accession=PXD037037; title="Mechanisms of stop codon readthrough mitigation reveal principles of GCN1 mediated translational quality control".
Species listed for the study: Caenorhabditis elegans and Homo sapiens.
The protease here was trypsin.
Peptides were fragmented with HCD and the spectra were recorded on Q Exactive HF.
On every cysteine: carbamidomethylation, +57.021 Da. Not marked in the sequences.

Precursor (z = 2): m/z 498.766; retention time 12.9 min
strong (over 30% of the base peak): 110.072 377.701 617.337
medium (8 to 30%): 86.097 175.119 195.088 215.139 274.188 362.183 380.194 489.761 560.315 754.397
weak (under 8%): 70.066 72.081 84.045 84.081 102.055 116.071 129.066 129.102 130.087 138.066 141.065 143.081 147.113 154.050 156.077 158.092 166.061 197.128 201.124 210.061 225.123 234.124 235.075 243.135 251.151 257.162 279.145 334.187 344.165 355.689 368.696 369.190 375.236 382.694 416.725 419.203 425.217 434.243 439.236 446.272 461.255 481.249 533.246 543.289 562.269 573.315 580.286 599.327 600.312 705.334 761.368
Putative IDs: {"ELHGNATVR": "firm"}
Molecular formula: C41H69N15O14; Matched intensity: 86%; Backbone bonds with an ion: 8 of 8; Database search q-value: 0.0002; Species: Caenorhabditis elegans; Neutral mass: 995.517 Da
Fragment ions: 72.081 is imm. V; 84.045 is imm. E-H2O; 86.097 is imm. L/I; 102.055 is a1; 110.072 is imm. H; 158.092 is y1-NH3; 175.119 is y1; 195.088 is int HG; 201.124 is int TV; 215.139 is a2; 225.123 is b2-H2O; 243.135 is b2; 251.151 is int LH; 257.162 is y2-NH3; 274.188 is y2; 362.183 is b3-H2O; 368.696 is y7-H2O++; 369.190 is y7-NH3++; 375.236 is y3; 377.701 is y7++; 380.194 is b3; 419.203 is b4-H2O; 434.243 is y8++; 446.272 is y4; 489.761 is precursor-H2O++; 533.246 is b5-H2O; 543.289 is y5-NH3; 560.315 is y5; 599.327 is y6-H2O; 600.312 is y6-NH3; 617.337 is y6; 705.334 is b7-H2O; 754.397 is y7